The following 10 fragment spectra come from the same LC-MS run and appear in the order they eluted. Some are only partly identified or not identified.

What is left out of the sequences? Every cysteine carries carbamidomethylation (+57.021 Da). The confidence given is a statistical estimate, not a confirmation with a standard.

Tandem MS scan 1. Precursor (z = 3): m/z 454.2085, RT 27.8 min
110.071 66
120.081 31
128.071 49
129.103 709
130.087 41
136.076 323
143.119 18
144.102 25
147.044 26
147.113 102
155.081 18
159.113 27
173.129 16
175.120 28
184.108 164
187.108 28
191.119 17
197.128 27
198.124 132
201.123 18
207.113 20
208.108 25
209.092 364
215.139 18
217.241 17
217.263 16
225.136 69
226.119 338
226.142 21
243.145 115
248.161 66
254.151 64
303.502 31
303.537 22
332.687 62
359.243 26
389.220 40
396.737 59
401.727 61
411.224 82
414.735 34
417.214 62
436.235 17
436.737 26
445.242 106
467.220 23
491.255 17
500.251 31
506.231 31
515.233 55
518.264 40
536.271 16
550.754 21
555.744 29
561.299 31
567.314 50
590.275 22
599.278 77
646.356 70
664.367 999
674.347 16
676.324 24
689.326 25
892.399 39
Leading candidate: YPAHSEDSDALR [0.90]
Ion assignments:
imm Y	136.076
y11++	599.278
imm H	110.071
y9++	515.233
y8	892.399
y5	561.299
y9-H2O++	506.231
y1	175.120
y3	359.243
y6	676.324
y11-H2O++	590.275
y10++	550.754

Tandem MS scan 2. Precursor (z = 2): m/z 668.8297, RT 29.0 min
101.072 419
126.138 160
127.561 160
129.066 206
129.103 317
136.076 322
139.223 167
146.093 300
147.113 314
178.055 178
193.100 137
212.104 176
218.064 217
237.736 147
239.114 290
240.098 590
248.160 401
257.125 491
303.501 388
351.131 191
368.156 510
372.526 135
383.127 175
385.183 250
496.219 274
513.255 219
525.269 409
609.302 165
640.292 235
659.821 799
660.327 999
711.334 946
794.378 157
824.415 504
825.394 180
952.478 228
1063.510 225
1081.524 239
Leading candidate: QQQQIADNYTK [0.99]
Ion assignments:
precursor-H2O++ 13C	660.327
y6	711.334
precursor-H2O++	659.821
b2-NH3	240.098
b3-NH3	368.156
y7	824.415
b2	257.125
a1	101.072
y4	525.269
y2	248.160
imm Y	136.076
y1-H2O	129.103
y1	147.113
b2-H2O	239.114
b4-NH3	496.219
b3	385.183
y5	640.292
y8	952.478
y9-NH3	1063.510
b5-NH3	609.302
b7-H2O	794.378

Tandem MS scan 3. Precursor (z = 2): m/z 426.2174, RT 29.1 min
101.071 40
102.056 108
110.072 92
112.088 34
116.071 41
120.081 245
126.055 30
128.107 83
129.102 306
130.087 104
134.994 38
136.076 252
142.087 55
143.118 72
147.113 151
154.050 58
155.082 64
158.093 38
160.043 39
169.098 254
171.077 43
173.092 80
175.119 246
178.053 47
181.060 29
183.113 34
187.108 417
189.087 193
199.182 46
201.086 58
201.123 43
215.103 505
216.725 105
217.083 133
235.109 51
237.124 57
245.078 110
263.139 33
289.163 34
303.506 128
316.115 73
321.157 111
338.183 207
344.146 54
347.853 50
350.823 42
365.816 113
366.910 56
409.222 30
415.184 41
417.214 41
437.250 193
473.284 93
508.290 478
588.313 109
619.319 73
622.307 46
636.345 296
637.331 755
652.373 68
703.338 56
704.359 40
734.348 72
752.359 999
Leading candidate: VDEAVYR [0.99]
Ion assignments:
y6	752.359
y5	637.331
b2	215.103
y4	508.290
a2	187.108
imm Y	136.076
y1	175.119
y2	338.183
y3	437.250
int(DE-CO)	217.083
y2-NH3	321.157
int(DE)	245.078
imm E	102.056
int(EA-CO)	173.092
int(DEA)	316.115
y5-H2O	619.319
y6-H2O	734.348
int(EA)	201.086
b3	344.146
b4	415.184
precursor-H2O++	417.214
y1-NH3	158.093
imm R-NH3	112.088
int(VY)	263.139

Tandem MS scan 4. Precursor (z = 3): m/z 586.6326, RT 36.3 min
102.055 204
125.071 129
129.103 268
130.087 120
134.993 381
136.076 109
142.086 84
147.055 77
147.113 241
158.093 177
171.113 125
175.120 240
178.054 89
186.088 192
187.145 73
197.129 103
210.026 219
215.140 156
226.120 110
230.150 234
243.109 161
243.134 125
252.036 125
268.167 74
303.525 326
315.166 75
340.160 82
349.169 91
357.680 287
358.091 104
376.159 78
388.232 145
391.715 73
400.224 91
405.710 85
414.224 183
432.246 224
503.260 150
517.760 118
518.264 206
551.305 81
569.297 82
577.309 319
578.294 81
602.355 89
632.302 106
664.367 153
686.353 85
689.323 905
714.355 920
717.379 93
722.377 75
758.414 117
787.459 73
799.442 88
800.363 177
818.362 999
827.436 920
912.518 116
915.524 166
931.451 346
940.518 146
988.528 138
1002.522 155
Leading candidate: VRNTNELIEGEDNVR [0.99]
Ion assignments:
y7	818.362
b6	714.355
b7	827.436
y6	689.323
y8	931.451
b6++	357.680
y1	175.120
imm E	102.055
b7++	414.224
y1-NH3	158.093
y7-H2O	800.363
int(EL-CO)	215.140
y4	503.260
b8	940.518
y3	388.232
int(EL)	243.134
y5	632.302
b6-NH3++	349.169
a7	799.442
b7-NH3++	405.710
y10-H2O++	578.294

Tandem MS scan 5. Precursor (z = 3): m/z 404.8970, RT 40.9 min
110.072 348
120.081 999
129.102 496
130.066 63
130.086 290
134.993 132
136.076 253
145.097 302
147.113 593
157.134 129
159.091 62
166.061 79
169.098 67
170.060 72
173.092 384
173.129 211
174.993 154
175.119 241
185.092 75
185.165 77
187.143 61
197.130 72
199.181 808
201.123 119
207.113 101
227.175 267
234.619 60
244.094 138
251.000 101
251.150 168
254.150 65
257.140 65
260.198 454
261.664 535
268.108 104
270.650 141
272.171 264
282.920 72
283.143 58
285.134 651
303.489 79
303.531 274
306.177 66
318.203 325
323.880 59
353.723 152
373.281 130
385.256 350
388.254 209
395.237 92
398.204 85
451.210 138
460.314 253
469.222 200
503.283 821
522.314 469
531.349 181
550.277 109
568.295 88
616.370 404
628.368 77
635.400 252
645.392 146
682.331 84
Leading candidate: FHPSVNASIIK [0.99]
Ion assignments:
imm F	120.081
b2	285.134
y1	147.113
y1-H2O	129.102
y2	260.198
imm H	110.072
y1-NH3	130.086
y4	460.314
b4	469.222
y5	531.349
y6	645.392
b4-H2O	451.210
y3	373.281
b5-H2O	550.277
b5	568.295
int(PSVN)	398.204
b6	682.331
y6-NH3	628.368
a2	257.140
y3++	187.143

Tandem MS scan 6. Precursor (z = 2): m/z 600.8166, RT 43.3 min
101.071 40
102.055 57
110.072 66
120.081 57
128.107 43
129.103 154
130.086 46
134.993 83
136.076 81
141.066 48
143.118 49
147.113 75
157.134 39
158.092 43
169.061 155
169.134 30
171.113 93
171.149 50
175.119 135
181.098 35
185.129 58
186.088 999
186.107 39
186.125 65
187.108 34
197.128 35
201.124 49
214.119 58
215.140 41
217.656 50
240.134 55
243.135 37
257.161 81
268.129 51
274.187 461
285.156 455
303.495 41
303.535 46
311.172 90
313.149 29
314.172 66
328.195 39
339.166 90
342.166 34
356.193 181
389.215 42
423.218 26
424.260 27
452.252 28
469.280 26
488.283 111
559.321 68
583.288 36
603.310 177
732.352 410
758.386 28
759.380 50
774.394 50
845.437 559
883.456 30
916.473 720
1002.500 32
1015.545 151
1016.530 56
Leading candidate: ANVALEDVDVR [0.99]
Ion assignments:
b2	186.088
y8	916.473
y7	845.437
y2	274.187
b3	285.156
y6	732.352
b4	356.193
y5	603.310
b2-NH3	169.061
y9	1015.545
y1	175.119
y4	488.283
int(VA)	171.113
b4-NH3	339.166
a3	257.161
int(ALE)	314.172
int(NV-CO)	186.125
int(AL)	185.129
int(NV)	214.119
imm E	102.055
b3-NH3	268.129
int(VA-CO)	143.118
a2	158.092
y3	389.215
int(LE-CO)	215.140
int(AL-CO)	157.134
int(LE)	243.135
b5-NH3	452.252
y7++	423.218
b5	469.280

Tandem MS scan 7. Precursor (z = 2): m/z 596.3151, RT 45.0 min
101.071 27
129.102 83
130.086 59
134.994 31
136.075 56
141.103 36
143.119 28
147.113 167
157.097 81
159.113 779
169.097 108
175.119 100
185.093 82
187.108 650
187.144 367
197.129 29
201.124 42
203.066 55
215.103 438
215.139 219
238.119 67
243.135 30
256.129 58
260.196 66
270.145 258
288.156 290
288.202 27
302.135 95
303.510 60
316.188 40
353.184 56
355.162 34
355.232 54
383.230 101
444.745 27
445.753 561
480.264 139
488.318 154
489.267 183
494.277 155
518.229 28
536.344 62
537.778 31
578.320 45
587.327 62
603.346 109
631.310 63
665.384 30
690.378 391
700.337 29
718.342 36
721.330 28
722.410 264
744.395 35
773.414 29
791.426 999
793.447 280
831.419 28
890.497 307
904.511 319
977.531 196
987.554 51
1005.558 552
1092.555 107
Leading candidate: VDSPAGEYLIK [0.99]
Ion assignments:
a2	187.108
y8++	445.753
b2	215.103
y8	890.497
y7	793.447
y6	722.410
y9	977.531
y9++	489.267
y1	147.113
y9-H2O++	480.264
y10	1092.555
b3	302.135
y1-H2O	129.102
int(SPA-H2O)	238.119
y2	260.196
int(PAGEYL)	631.310
y4	536.344
y1-NH3	130.086
int(SPA)	256.129
imm Y	136.075
int(PAGE)	355.162
y10-H2O++	537.778
y5	665.384

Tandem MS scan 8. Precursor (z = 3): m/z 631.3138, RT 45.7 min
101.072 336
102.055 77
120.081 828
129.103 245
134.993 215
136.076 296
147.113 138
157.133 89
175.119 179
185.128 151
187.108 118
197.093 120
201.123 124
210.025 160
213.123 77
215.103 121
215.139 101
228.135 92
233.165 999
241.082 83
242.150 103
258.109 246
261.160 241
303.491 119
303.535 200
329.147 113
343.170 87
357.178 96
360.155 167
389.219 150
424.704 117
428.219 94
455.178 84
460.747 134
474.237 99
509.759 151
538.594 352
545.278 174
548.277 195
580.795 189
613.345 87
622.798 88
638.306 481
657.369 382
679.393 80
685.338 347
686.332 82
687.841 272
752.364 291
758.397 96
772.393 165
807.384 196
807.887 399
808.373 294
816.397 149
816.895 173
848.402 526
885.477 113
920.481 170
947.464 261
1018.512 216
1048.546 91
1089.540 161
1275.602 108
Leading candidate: FLQEVDAAAVYHNASTR [0.99]
Ion assignments:
a2	233.165
imm F	120.081
y7	848.402
y12++	638.306
y15-NH3++	807.887
y6	685.338
imm Q	101.072
imm Y	136.076
y14++	752.364
y13++	687.841
y8	947.464
int(QE)	258.109
b2	261.160
y9	1018.512
y15-H2O++	807.384
y5	548.277
y11++	580.795
y1	175.119
y10++	545.278
y15++ 13C	816.895
y10	1089.540
y9++	509.759
b3	389.219
y15++	816.397
int(VD)	215.103
int(VD-CO)	187.108
y7++	424.704
int(DAAA)	329.147
y12	1275.602
int(LQ)	242.150
y8++	474.237
int(QEV)	357.178
y6++	343.170
imm E	102.055

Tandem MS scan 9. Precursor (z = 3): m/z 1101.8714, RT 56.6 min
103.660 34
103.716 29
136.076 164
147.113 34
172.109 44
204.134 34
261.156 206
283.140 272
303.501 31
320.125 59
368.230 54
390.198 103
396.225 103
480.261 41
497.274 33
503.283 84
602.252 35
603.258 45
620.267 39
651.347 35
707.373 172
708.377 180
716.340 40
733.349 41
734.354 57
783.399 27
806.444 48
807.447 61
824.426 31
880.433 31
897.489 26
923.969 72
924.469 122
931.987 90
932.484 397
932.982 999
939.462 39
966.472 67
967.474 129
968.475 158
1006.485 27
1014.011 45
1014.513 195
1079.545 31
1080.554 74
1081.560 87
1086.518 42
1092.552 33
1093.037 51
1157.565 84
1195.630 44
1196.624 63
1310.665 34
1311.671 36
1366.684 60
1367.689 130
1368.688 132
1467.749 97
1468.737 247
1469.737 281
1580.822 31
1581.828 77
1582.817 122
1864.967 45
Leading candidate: AHHITLPATEVDEDTFVNGVAFDGSSITGFR [0.60]; or anything else [0.40]
Ion assignments:
y11	1157.565
y10	1086.518
y4	480.261
y9	939.462
b16-H2O++	880.433
y8	824.426

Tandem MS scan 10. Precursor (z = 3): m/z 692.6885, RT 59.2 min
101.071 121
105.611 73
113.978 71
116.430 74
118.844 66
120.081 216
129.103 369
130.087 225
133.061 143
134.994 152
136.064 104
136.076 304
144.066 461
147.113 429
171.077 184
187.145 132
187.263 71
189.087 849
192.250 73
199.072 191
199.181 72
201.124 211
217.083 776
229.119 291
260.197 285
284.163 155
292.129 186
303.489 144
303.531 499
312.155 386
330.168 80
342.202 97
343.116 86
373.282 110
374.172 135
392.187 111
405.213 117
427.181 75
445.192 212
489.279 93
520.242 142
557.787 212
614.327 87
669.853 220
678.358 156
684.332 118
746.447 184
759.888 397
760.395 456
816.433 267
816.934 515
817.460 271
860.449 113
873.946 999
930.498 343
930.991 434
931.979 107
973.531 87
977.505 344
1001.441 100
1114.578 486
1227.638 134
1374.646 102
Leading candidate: DTIDLYQIHCAPFEILK [0.99]
Ion assignments:
y14++	873.946
a2	189.087
b2	217.083
y13++ 13C	816.934
y9	1114.578
y12++ 13C	760.395
y1	147.113
y12++	759.888
b3-H2O	312.155
y1-H2O	129.103
y8	977.505
y15++	930.498
imm Y	136.076
int(ID)	229.119
y2	260.197
y13++	816.433
y1-NH3	130.087
y11-NH3++	669.853
imm F	120.081
b4	445.192
y9++	557.787
int(ID-CO)	201.124
b2-H2O	199.072
int(YQ)	292.129
y6	746.447
y11++	678.358
int(DLYQ)	520.242
int(PFE)	374.172
y10	1227.638
y3++	187.145
imm Q	101.071
int(LYQ)	405.213
y3	373.282
int(IDL)	342.202
y10++	614.327
b3	330.168
b4-H2O	427.181

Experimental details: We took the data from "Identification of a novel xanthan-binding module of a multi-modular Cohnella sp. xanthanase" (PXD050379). The sample was prepared from Cohnella sp. Recorded for this sample: strain: 56 VKM B-36720; genome: JAZDQE000000000; material: culture supernatant (secretome); extract: in-gel tryptic digest. The sample was digested using trypsin. Acquisition: HCD on Q Exactive HF.